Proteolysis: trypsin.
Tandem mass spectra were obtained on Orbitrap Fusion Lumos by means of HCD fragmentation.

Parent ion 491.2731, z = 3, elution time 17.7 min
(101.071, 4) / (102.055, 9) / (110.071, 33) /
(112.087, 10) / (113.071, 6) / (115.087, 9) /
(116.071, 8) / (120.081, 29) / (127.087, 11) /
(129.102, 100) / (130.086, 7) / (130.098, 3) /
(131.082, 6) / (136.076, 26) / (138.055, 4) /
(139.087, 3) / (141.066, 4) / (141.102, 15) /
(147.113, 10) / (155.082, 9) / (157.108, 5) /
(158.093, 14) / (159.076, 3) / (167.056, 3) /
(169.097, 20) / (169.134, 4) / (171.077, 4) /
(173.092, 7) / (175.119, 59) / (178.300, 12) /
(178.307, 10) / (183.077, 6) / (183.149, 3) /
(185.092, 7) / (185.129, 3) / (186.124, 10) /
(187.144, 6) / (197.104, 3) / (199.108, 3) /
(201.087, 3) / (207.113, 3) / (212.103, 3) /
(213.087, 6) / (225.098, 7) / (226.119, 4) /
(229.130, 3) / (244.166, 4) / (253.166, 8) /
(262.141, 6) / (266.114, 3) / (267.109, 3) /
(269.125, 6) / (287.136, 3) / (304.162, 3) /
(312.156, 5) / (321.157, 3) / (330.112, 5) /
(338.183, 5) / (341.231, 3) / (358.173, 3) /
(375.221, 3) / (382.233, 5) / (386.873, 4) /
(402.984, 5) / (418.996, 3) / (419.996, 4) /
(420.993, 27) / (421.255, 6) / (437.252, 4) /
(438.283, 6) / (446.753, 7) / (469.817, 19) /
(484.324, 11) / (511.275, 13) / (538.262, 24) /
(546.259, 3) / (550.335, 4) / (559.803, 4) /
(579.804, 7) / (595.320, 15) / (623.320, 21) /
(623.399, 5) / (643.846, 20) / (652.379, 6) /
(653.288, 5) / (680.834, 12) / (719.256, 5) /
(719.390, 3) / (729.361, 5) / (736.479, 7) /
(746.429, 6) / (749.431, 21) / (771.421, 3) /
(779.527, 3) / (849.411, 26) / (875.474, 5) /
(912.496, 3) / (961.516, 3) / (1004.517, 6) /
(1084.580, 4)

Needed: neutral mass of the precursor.
1470.797 Da, found by subtracting 1.00728 from the m/z and multiplying the difference by 3.

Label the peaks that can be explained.
102.055	imm(E)
112.087	imm(R-NH3)
136.076	imm(Y)
157.108	y1-H2O+
158.093	y1-NH3+
169.097	b2-NH3+
175.119	y1+
186.124	b2+
287.136	y2-NH3+
304.162	y2+
312.156	PVD internal
341.231	ALR internal
358.173	y3-NH3+
438.283	PALR internal
538.262	y4+
546.259	PVDYA internal
559.803	y9++
595.320	y10++
623.399	b6+
643.846	y11++
653.288	y5+
849.411	y7+

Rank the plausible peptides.
1. GKPALRPVDYAER: 0.99

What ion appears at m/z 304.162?
Peak m/z 304.162 -> y2+: the last 2 residues (ER), charge 1+.

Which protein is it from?
Large ribosomal subunit protein uL2 (O3P69_019233, A0AAW0SVU7), residues 25 to 37.